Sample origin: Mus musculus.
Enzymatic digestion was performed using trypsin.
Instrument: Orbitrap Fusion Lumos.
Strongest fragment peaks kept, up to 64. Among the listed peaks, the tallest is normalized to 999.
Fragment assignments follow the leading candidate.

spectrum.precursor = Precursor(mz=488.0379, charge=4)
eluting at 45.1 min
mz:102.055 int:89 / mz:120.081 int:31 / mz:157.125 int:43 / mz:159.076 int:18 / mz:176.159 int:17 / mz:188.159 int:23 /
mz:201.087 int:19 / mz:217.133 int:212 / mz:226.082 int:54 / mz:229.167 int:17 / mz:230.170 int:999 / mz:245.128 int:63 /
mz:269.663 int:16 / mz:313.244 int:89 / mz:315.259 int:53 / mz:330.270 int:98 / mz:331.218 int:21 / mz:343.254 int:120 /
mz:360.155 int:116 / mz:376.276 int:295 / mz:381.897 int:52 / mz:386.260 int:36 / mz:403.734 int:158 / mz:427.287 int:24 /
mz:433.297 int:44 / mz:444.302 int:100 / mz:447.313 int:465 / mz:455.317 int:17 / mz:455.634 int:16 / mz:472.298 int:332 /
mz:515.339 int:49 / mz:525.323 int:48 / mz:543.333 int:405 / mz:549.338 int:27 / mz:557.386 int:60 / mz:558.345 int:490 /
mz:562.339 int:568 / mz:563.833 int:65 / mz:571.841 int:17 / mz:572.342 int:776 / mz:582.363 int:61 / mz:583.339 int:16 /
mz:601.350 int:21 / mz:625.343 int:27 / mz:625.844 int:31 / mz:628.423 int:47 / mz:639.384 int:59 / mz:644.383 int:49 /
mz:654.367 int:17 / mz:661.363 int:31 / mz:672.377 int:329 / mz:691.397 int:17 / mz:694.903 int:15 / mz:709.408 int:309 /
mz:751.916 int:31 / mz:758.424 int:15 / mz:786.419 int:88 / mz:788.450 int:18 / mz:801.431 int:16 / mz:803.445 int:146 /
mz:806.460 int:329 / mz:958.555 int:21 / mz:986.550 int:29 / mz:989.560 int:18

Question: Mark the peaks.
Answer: 376.276 [y1], 447.313 [y2], 562.339 [y3], 709.408 [y4], 806.460 [y5], 403.734 [y5(2+)], 582.363 [y6(2+)], 639.384 [y7(2+)], 343.254 [b1], 472.298 [b2], 543.333 [b3], 672.377 [b4], 786.419 [b5], 572.342 [b6(2+)], 751.916 [b9(2+)], 691.397 [y4-18], 788.450 [y5-18], 694.903 [y8-18(2+)], 525.323 [b3-18], 654.367 [b4-18], 563.833 [b6-17(2+)], 315.259 [a1], 444.302 [a2], 515.339 [a3], 644.383 [a4], 758.424 [a5], 201.087 [int. EA], 217.133 [int. PF-28], 245.128 [int. PF], 360.155 [int. PFD], 455.317 [int. K(tmt)P], 601.350 [int. Q(deam)NK(tmt)], 102.055 [E immonium], 120.081 [F immonium], 230.170 [intact tag]

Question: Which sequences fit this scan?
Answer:
1. (tmt)-IEAQ(deam)NK(tmt)PFDAK(tmt), probability 0.99

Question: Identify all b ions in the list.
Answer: b1, b2, b3, b4, b5, b6 and b9.

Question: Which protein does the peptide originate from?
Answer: Myosin-4 (Myh4, Q5SX39), residues 25 to 35; the same sequence is also encoded elsewhere (other genes: 2).

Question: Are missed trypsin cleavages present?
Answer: Zero missed sites.

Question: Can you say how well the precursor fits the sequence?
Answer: The m/z should be 488.0382 in theory, so the error is -0.7 ppm.